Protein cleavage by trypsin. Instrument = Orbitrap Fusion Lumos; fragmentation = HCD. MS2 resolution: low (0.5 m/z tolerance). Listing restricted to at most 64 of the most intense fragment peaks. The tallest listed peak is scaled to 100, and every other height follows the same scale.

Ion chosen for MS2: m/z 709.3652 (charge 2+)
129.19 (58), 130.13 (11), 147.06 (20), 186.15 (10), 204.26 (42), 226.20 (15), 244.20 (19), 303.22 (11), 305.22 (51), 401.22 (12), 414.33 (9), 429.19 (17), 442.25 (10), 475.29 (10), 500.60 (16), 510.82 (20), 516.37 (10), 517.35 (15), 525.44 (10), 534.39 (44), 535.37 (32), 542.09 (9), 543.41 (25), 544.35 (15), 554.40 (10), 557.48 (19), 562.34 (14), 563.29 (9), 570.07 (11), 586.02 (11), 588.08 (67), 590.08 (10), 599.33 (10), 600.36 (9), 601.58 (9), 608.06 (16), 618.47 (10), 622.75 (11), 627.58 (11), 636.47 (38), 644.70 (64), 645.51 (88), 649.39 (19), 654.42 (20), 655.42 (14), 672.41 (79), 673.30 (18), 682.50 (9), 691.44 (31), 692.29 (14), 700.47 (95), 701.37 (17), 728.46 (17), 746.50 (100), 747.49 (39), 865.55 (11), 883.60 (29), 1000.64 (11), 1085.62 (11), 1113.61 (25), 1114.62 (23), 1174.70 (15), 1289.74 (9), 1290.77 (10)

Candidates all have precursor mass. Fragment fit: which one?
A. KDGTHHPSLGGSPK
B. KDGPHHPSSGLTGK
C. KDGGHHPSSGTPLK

(B)
Compare the matched b and y ions: 8 for A, 24 for B and 7 for C.

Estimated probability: 99%
Fragment matches:
y1-H2O 129.19
y1 147.06
y2-H2O 186.15
y2 204.26
b2-H2O 226.20
b2 244.20
y3 305.22
y9^2+ 442.25
y5 475.29
y10^2+ 510.82
b5-H2O 517.35
b11^2+ 557.48
y6 562.34
y12^2+ 588.08
b12^2+ 608.06
b13^2+ or y13-H2O^2+ 636.47
y13^2+ 645.51
y7 649.39
b6-H2O 654.42
b6 672.41
b6 isotope 673.30
precursor-H2O^2+ 700.47
y8-H2O 728.46
y8 746.50
y8 isotope 747.49
y9-H2O 865.55
y9 883.60
b10 1000.64
a11 1085.62
b11 1113.61
y12 1174.70
y13 1289.74